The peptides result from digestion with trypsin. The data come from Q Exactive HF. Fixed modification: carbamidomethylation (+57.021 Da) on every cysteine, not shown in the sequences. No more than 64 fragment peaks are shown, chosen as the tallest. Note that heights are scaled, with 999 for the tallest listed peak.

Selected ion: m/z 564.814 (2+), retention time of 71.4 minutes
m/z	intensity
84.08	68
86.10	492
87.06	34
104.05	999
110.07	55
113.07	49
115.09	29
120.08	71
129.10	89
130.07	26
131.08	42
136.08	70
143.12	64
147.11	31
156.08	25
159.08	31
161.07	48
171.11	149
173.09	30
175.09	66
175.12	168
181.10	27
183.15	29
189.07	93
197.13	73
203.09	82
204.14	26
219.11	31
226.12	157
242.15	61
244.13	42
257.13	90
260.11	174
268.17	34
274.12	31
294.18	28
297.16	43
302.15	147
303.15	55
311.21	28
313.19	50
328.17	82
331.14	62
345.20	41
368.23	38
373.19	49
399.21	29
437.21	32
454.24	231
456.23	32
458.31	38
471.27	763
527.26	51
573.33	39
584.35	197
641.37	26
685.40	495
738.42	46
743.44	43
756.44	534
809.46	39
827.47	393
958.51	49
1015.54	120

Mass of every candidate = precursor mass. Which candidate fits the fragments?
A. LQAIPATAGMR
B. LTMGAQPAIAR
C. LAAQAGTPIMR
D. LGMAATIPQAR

D, i.e. LGMAATIPQAR. How many b and y ions does each candidate match? 4 for A, 2 for B, 2 for C and 11 for D.

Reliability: very strong
Interpreted peaks: imm L/I = 86.10; imm M = 104.05; a2 = 143.12; int(GM-28) = 161.07; b2 = 171.11; int(AT) = 173.09; int(MA-28) = 175.09; y1 = 175.12; int(GM) = 189.07; int(MA) = 203.09; int(PQ) = 226.12; int(AAT) = 244.13; int(GMA) = 260.11; int(MAA) = 274.12; int(PQA) = 297.16; b3 = 302.15; int(GMAA) = 331.14; a4 = 345.20; b4 = 373.19; y4-17 = 454.24; y4 = 471.27; b6-18 = 527.26; y5 = 584.35; y6 = 685.40; y7-18 = 738.42; y7 = 756.44; y8-18 = 809.46; y8 = 827.47; y9 = 958.51; y10 = 1015.54